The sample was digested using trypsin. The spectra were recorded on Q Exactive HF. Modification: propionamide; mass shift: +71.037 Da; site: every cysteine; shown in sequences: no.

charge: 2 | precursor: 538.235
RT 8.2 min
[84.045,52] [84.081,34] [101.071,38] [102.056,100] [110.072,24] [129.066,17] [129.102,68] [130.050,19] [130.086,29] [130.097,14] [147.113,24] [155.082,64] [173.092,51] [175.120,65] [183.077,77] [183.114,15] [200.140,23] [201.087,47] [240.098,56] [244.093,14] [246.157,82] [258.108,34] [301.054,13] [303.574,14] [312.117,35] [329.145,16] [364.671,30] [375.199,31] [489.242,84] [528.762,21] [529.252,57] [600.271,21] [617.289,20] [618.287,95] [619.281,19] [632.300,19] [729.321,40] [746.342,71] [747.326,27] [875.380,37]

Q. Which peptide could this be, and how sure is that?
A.
1. EAEQENEAR 99%

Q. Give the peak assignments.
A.
mz,ion
175.120,y1
246.157,y2
375.199,y3
489.242,y4
618.287,y5
746.342,y6
875.380,y7
201.087,b2
600.271,y5-H2O
729.321,y6-NH3
364.671,y6-H2O²⁺
183.077,b2-H2O
312.117,b3-H2O
102.056,a1
173.092,a2
240.098,EQ-H2O internal
244.093,EN internal
258.108,EQ internal
329.145,AEQ internal
84.045,immonium E-H2O
101.071,immonium Q

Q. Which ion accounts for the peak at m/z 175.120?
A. The peak at m/z 175.120 is assigned to y1, which represents the last residue (R), charge 1+.

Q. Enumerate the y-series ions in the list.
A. y1, y2, y3, y4, y5, y6 and y7.

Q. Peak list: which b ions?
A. b2.